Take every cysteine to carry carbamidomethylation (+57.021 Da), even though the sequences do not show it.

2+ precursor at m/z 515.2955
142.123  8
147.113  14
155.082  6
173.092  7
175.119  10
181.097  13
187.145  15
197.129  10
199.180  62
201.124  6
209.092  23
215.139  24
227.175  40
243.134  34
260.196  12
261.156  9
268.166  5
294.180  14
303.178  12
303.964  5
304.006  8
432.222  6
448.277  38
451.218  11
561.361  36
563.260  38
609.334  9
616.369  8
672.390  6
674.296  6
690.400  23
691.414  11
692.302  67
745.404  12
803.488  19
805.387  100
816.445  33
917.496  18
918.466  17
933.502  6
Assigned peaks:
y1 +K 147.113
y2 +L 260.196
y4 +ST 448.277
y5 +I 561.361
y6 +E 690.400
y7 +L 803.488
y6-H2O 672.390
b2-H2O 209.092
b4-H2O 451.218
Best hit: EPLEISTLK
Match confidence: 99%
Modified residues: none
Elemental formula: C46H80N10O16
Precursor error: +1.0 ppm
Explained intensity: 23%
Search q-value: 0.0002
Protein: Vacuolar protein sorting 13 homolog C (VPS13C, E1BPX1)
Apparently also in the isolation window: LLIEMEQR (2+, m/z 516.28): y1 175.119, b2 227.175, y2 303.178, y3 432.222, y4 563.260, y5 692.302, y6 805.387, y7 918.466

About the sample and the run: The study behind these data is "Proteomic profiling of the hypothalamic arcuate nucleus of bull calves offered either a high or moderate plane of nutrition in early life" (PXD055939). Species: Bos taurus. Conditions of this sample: material: hypothalamic arcuate nucleus. Digest: trypsin. Instrument: Q Exactive HF; fragmentation: HCD.